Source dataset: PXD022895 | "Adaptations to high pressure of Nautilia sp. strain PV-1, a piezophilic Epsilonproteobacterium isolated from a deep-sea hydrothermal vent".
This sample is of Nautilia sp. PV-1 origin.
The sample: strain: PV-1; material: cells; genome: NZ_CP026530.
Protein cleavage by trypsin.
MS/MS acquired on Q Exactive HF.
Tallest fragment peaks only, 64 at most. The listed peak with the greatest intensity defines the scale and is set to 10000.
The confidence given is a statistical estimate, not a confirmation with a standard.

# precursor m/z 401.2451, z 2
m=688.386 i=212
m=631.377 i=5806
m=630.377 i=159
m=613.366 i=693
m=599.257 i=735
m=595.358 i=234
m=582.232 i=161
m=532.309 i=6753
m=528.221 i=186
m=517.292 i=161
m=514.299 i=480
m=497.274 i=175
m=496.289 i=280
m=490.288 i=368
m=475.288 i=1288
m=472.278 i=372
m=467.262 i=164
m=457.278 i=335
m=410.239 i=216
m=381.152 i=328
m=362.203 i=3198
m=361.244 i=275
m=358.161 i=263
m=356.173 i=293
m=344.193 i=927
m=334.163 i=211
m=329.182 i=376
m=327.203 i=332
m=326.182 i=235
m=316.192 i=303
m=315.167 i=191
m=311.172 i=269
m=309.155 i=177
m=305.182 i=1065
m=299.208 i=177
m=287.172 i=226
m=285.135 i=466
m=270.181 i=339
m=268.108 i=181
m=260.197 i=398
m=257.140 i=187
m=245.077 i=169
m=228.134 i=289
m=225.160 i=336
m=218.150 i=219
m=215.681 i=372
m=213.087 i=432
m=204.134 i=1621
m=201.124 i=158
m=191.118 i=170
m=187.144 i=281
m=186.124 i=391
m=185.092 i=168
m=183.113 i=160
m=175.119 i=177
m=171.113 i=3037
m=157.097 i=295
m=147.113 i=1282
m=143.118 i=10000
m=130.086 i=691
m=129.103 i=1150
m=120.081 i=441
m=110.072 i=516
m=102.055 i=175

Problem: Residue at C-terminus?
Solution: K (lysine).

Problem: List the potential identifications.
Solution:
#1 GIVGIGTGK (99%)

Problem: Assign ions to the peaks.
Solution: 129.103 [y_1-H2O]; 130.086 [y_1-NH3]; 143.118 [a_2]; 147.113 [y_1]; 157.097 [int. VG]; 171.113 [b_2]; 186.124 [y_2-H2O]; 204.134 [y_2]; 228.134 [int. GIG]; 270.181 [b_3]; 287.172 [y_3-H2O]; 299.208 [a_4]; 305.182 [y_3]; 316.192 [y_7^2]; 327.203 [b_4]; 329.182 [int. GIGT]; 344.193 [y_4-H2O]; 362.203 [y_4]; 457.278 [y_5-H2O]; 475.288 [y_5]; 514.299 [y_6-H2O]; 532.309 [y_6]; 613.366 [y_7-H2O]; 631.377 [y_7]
Probable co-eluting peptide: AFHQDIETLK (3+), giving 260.197 [y_2]; 356.173 [b_3]; 361.244 [y_3]; 490.288 [y_4]; 599.257 [b_5]